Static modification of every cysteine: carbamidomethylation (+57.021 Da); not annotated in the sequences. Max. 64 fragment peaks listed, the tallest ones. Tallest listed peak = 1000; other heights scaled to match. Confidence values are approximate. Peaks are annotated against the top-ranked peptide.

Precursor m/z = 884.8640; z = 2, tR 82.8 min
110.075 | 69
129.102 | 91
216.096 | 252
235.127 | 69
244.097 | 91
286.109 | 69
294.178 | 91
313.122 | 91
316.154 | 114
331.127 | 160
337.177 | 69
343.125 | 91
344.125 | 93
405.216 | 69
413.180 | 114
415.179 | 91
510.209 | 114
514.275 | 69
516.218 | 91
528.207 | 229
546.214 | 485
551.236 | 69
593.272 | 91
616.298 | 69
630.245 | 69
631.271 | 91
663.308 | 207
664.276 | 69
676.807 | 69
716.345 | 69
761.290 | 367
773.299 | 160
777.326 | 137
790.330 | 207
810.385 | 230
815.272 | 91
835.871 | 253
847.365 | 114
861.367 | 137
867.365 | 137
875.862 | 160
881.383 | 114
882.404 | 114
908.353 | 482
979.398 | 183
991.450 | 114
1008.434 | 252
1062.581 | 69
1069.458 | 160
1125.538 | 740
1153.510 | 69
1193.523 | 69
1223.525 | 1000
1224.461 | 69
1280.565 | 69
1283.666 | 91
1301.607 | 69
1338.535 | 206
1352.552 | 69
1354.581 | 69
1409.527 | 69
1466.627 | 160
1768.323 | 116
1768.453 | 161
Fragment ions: y_2 294.178, y_6 761.290, y_7 908.353, y_8 979.398, y_10 1223.525, y_11 1338.535, y_13 1466.627, y_14++ 777.326, b_2 216.096, b_6 546.214, b_8 790.330, b_9 861.367, b_10 1008.434, b_12 1193.523, y_1-H2O 129.102, y_6-H3PO4 663.308, y_7-H3PO4 810.385, y_10-H3PO4 1125.538, b_3-NH3 286.109, b_4-NH3 343.125, b_5-H2O 413.180, b_6-H2O 528.207, b_8-NH3 773.299, precursor-H3PO4++ 835.871, precursor-H2O++ 875.862
Ranked matches:
* TNSGADPFAFGQDS(ph)FK	99%
Precursor mass error: -0.4 ppm; Bond coverage: 9 of 15; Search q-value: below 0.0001; Measured neutral mass: 1767.713 Da; Order taken from the database: T1-N2, G4-A5, P7-F8, G11-Q12, D13-S14, F15-K16

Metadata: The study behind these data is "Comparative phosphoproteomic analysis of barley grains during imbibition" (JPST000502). The sample: organism: Hordeum vulgare; strain: Golden Promise; material: embryo; extract: phosphopeptide enrichment (HAMMOC, titania). Enzymatic digestion was performed using trypsin. The peptides were measured on TripleTOF 5600.